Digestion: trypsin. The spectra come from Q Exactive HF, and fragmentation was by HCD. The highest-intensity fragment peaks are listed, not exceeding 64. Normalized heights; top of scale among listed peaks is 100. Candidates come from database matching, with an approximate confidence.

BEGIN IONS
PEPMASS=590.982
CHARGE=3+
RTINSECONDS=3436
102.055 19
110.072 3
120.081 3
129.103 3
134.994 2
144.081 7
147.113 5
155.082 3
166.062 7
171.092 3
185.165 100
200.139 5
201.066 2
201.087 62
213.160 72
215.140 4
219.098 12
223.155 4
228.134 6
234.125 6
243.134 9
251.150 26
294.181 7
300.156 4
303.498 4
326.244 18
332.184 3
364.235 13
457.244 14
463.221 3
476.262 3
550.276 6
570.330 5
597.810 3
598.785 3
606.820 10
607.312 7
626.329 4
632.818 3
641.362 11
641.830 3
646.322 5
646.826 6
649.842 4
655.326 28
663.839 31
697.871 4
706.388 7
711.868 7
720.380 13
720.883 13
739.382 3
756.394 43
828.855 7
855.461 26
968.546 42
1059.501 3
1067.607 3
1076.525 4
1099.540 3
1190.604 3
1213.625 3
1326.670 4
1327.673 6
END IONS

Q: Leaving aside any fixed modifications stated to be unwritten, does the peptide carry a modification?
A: The answer is no.

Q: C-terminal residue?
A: A (alanine).

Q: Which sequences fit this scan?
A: {"IHIFDKDTELNILEA": "99%"}

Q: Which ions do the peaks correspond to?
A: 201.087 y2-H2O, 663.839 b11^2+, 655.326 b11-NH3^2+, 251.150 b2, 102.055 imm E, 364.235 b3, 720.883 b12^2+ M+1, 720.380 b12^2+, 219.098 y2, 606.820 b10^2+, 711.868 b12-NH3^2+, 1327.673 b11 M+1, 550.276 b9^2+, 626.329 b5, 1326.670 b11, 223.155 a2, 1099.540 b9, 597.810 b10-H2O^2+, 120.081 imm F, 332.184 y3, 110.072 imm H

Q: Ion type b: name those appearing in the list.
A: b2, b3, b5, b9, b10, b11 and b12.